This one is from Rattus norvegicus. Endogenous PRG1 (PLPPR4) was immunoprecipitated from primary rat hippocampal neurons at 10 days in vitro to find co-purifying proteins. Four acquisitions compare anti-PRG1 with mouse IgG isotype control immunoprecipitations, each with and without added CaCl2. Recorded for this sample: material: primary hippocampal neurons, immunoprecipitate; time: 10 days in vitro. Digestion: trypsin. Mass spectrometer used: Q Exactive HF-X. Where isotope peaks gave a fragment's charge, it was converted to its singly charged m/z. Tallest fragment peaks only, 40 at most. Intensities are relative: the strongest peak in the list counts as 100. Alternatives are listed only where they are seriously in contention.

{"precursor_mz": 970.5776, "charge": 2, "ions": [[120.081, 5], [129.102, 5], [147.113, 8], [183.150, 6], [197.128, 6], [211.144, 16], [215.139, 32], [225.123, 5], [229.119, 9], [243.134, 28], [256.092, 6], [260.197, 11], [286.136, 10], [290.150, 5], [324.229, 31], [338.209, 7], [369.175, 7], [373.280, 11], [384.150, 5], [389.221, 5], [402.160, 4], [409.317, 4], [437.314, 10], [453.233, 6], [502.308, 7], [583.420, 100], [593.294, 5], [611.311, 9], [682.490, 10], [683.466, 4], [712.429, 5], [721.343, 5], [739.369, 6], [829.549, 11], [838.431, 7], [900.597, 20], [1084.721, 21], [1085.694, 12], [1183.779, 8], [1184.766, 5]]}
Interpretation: ELLDGTQVLAAFVPLLLK
How sure: 99%
Mods: none
Molecular formula: C92H154N20O25
Monoisotopic mass: 1939.1394 Da
Precursor mass error: +0.6 ppm
Bonds covered: 10 of 17
Protein: Condensin complex subunit 1 (Ncapd2, A6ILS7)
Precursor neutral mass: 1939.141 Da
Marked peaks:
  147.113 y1 +K
  260.197 y2 +L
  373.280 y3 +L
  583.420 y5 +PL
  682.490 y6 +V
  829.549 y7 +F
  900.597 y8 +A
  1084.721 y10 +LA
  1183.779 y11 +V
  243.134 b2 +EL
  129.102 y1-H2O
  225.123 b2-H2O
  338.209 b3-H2O
  453.233 b4-H2O
  611.311 b6-H2O
  739.369 b7-H2O
  838.431 b8-H2O
  215.139 a2
  183.150 int PL-CO
  197.128 int VP
  211.144 int PL
  229.119 int LD
  290.150 int AAF
  324.229 int PLL
  389.221 int AAFV
  402.160 int DGTQ
  437.314 int PLLL
  120.081 imm(F)